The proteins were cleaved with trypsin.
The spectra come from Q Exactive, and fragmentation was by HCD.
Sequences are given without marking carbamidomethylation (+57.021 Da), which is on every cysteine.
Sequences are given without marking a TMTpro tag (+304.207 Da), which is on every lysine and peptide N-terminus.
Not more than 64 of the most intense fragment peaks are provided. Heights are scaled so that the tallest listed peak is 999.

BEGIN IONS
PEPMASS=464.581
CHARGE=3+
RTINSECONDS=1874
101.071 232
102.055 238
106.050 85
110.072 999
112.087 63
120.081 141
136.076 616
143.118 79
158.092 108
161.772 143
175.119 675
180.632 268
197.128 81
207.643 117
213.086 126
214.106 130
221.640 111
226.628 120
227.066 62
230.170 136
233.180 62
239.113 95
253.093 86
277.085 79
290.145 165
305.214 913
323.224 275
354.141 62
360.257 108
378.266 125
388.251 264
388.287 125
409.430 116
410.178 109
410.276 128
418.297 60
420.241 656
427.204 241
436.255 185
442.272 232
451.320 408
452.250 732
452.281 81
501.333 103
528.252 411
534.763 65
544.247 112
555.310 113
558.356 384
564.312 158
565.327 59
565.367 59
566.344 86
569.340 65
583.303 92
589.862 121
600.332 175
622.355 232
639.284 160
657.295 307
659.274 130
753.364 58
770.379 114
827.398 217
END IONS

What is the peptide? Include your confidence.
{"M(+15.99)LGLETHDR": "99%"}

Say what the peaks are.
{"110.07": "imm H", "305.21": "intact tag", "452.25": "b1", "175.12": "y1", "528.25": "y4", "558.36": "b3-CH4SO", "657.30": "y5", "427.20": "y3", "102.06": "imm E", "622.36": "b3", "827.40": "y7", "290.15": "y2", "639.28": "y5-H2O", "214.11": "y3++", "770.38": "y6", "410.18": "y3-NH3", "158.09": "y1-NH3", "501.33": "b2-CH4SO", "112.09": "imm R-NH3", "354.14": "internal-THD"}